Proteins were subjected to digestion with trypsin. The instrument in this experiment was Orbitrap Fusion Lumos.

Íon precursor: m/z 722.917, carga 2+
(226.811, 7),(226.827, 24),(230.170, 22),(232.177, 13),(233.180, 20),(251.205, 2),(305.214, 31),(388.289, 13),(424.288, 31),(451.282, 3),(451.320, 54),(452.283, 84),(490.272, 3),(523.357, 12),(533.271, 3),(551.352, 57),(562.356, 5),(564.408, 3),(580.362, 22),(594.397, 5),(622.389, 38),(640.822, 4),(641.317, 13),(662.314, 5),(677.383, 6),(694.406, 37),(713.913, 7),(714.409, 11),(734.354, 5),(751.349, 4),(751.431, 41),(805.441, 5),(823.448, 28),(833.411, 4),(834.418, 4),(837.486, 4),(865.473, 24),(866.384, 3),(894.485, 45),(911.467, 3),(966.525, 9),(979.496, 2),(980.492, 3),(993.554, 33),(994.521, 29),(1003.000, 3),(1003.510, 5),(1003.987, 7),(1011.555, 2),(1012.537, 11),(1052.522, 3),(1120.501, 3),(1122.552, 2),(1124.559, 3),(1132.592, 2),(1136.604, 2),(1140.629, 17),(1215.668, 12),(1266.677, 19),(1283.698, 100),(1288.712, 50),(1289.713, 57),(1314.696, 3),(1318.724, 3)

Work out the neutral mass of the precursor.
First m/z − 1.00728, then × 2: 1443.819 Da.

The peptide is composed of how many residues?
Peptide length = 7 residues.

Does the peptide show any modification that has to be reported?
Yes. The peptide carries the following: a TMTpro tag on the N-terminus and a TMTpro tag on K7.

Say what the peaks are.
[(451.320, "y1+ +K[TMTpro]"), (580.362, "y2+ +E"), (694.406, "y3+ +N"), (823.448, "y4+ +E"), (894.485, "y5+ +A"), (993.554, "y6+ +V"), (452.283, "b1+ +[TMTpro]-F"), (551.352, "b2+ +V"), (622.389, "b3+ +A"), (751.431, "b4+ +E"), (865.473, "b5+ +N"), (994.521, "b6+ +E"), (562.356, "y2-H2O+"), (677.383, "y3-NH3+"), (805.441, "y4-H2O+"), (424.288, "a1+"), (523.357, "a2+"), (594.397, "a3+"), (966.525, "a6+"), (713.913, "p-H2O++"), (714.409, "p-NH3++"), (305.214, "intact tag")]

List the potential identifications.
{"[TMTpro]-FVAENEK[TMTpro]": "confident, 99%"}

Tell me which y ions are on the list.
y1, y2, y3, y4, y5 and y6.

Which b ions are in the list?
b1, b2, b3, b4, b5 and b6.